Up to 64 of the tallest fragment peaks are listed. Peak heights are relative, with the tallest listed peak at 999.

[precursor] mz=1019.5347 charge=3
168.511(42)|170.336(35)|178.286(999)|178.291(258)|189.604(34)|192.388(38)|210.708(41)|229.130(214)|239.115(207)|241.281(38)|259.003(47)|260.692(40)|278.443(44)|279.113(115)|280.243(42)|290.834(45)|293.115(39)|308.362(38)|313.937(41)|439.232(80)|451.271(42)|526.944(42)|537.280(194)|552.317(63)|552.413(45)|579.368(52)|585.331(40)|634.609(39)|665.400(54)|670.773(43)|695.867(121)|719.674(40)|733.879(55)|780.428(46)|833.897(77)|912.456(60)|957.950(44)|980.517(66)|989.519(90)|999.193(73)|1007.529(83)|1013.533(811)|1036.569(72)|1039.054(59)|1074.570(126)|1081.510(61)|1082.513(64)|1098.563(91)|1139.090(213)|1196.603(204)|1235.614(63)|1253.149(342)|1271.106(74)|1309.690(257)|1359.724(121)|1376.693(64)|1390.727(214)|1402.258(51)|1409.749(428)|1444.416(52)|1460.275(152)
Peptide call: HTTVLLDEAVNGLNIRPDGIYIDGTFGR
Certainty: fairly confident, 90%
Other contenders: none found
Modified residues: none
Elemental formula: C135H214N38O43
Monoisotopic mass: 3055.5727 Da
Error: +3.1 ppm
Bond coverage: 12 of 27
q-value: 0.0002
From protein: Ribosomal RNA small subunit methyltransferase H (rsmH, P60391)
Position in protein: 7-34
Order not fixed by the main ion series: T3-V4, N11-I15, R16-D18, G19-D23, G24-R28
Identified fragments:
239.115 b2
439.232 b4
537.280 y5
552.317 b5
665.400 b6
733.879 y13++
780.428 b7
980.517 b9
989.519 y18++
1013.533 precursor-H2O+++
1039.054 y19++
1074.570 y20++
1098.563 y10
1139.090 y21++
1196.603 y22++
1253.149 y23++
1309.690 y24++
1409.749 y26++
1460.275 y27++

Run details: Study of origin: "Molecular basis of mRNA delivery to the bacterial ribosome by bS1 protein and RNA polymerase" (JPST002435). Species: Escherichia coli. Sample details: fraction: peptide SEC fraction 6. The peptides result from digestion with trypsin. Note that the data were acquired on Orbitrap Fusion Lumos with HCD fragmentation.